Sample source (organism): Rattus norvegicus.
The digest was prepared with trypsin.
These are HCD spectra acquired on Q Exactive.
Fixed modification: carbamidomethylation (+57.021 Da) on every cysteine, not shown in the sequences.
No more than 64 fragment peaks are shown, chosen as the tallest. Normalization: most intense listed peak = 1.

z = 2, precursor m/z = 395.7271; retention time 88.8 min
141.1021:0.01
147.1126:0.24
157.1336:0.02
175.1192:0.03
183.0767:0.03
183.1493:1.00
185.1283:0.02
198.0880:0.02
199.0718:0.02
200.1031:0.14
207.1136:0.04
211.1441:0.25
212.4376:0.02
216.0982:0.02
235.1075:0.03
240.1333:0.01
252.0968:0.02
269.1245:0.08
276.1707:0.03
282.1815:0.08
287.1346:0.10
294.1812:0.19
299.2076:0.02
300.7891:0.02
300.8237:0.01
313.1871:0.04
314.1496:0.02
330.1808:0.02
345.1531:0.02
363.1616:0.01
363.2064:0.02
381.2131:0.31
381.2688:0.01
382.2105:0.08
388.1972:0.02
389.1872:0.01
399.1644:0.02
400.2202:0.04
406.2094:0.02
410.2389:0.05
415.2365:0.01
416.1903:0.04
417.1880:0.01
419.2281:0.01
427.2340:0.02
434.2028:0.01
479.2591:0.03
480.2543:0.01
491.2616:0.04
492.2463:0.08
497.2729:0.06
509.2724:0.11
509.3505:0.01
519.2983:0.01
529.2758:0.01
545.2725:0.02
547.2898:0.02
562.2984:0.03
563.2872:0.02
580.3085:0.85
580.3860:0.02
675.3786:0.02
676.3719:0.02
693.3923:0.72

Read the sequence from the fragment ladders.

The uncharged mass of the precursor at m/z 395.7271 (2+) is 789.440 Da.

y series, C-terminal residue first, counted from water plus a proton (19.018):
y1 147.1126: +128.0948 = K
y2 294.1812: +147.0686 = F
y3 381.2131: +87.0319 = S
y4 509.2724: +128.0593 = Q
y5 580.3085: +71.0361 = A
y6 693.3923: +113.0838 = L/I
Last y -> MH+ (whole peptide): 97.05 = P

b ladder as read from the N-terminus, with a proton (1.007) as the base:
b2 211.1441: +210.1368 = a gap that could be L/I + P
b3 282.1815: +71.0374 = A
b4 410.2389: +128.0574 = Q
b5 497.2729: +87.0340 = S
(MH+ - H2O) less the final b ion: 275.16 = a gap that could be F + K

With a calculated mass of 789.438 Da, PLAQSFK is the matched peptide. The masses do not tell L from I, so that choice is not read from the ladders.

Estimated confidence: almost certain
Interpreted peaks:
147.1126  y1 +K
294.1812  y2 +F
381.2131  y3 +S
509.2724  y4 +Q
580.3085  y5 +A
693.3923  y6 +L
211.1441  b2 +PL
282.1815  b3 +A
410.2389  b4 +Q
497.2729  b5 +S
276.1707  y2-H2O
363.2064  y3-H2O
491.2616  y4-H2O
492.2463  y4-NH3
562.2984  y5-H2O
563.2872  y5-NH3
675.3786  y6-H2O
676.3719  y6-NH3
479.2591  b5-H2O
183.1493  a2
157.1336  int. LA-CO
185.1283  int. LA
198.0880  int. QS-H2O
200.1031  int. AQ
207.1136  int. SF-CO
216.0982  int. QS
235.1075  int. SF
269.1245  int. AQS-H2O
287.1346  int. AQS
313.1871  int. LAQ
400.2202  int. LAQS
434.2028  int. AQSF